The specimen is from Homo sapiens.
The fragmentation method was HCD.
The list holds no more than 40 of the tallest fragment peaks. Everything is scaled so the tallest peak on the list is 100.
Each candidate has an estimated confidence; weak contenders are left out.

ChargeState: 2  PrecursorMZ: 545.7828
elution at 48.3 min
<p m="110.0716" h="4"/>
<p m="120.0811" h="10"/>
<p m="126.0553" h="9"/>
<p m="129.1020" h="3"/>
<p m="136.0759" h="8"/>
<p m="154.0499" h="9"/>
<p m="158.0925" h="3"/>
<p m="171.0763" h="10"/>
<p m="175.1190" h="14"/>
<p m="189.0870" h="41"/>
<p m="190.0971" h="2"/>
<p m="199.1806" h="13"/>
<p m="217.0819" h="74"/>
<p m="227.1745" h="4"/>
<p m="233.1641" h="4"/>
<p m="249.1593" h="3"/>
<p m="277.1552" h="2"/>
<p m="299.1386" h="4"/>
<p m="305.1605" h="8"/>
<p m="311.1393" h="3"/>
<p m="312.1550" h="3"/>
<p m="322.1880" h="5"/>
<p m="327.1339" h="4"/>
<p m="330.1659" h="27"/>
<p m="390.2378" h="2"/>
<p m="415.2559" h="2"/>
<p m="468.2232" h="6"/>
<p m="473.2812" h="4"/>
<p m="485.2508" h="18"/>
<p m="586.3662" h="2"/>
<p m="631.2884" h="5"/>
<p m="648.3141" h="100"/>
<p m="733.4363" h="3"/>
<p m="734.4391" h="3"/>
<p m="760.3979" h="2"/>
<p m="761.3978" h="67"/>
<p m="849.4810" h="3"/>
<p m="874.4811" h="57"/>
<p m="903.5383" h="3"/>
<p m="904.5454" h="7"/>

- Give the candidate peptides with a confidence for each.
  SELIYYFR
Confidence: 0.99

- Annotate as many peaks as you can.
  648.3141,y4
217.0819,b2
761.3978,y5
874.4811,y6
189.0870,a2
330.1659,b3
485.2508,y3
175.1190,y1
199.1806,internal-LI-CO
120.0811,immonium F
305.1605,y2-NH3
136.0759,immonium Y
468.2232,y3-NH3
322.1880,y2
631.2884,y4-NH3
227.1745,internal-LI
327.1339,internal-YY
299.1386,internal-YY-CO
158.0925,y1-NH3
249.1593,internal-IY-CO
312.1550,b3-H2O
311.1393,internal-YF
277.1552,internal-IY
390.2378,internal-LIY

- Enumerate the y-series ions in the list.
  y1, y2, y3, y4, y5 and y6.